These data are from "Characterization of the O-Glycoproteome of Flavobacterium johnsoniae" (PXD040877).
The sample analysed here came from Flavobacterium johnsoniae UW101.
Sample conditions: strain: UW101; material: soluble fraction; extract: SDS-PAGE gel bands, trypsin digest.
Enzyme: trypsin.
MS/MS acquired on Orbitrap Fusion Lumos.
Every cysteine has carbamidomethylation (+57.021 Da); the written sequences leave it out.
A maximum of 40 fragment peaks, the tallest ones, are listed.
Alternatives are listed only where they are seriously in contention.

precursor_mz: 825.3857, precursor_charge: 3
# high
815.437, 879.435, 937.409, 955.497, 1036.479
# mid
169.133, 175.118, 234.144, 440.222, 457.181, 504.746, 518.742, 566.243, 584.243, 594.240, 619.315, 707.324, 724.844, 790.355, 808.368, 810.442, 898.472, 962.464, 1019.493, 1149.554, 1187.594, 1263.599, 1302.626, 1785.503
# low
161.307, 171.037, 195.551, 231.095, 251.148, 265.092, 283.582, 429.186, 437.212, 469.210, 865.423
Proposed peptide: GDFHHITEVINQGM(ox)PVVM(ox)FDR - secure
Mods: oxidation on M14 and oxidation on M18
Monoisotopic mass: 2473.1519 Da
Precursor mass error: -6.7 ppm
Intensity explained: 70%
Backbone bonds with an ion: 13 of 20
Source protein: Transcriptional regulator, LacI family (Fjoh_1404, A5FK30)
Species: Flavobacterium johnsoniae
Precursor neutral mass: 2473.135 Da
Order not fixed by the main ion series: G1-H4, Q12-G13, P15-V17, F19-D20
Peak identities: 175.12 (y1 +R), 437.21 (y3 +FD), 584.24 (y4 +M(ox)), 879.44 (y7 +PVV), 440.22 (y7++), 457.18 (b4), 594.24 (b5 +H), 707.32 (b6 +I), 808.37 (b7 +T), 937.41 (b8 +E), 469.21 (b8++), 1036.48 (b9 +V), 518.74 (b9++), 1149.55 (b10 +I), 1263.60 (b11 +N), 724.84 (b13++ +QG), 566.24 (y4-H2O), 619.32 (y5-CH4SO), 815.44 (y7-CH4SO), 1019.49 (y9-CH4SO), 790.36 (b7-H2O), 429.19 (a4), 231.10 (internal-TE), 251.15 (internal-HI)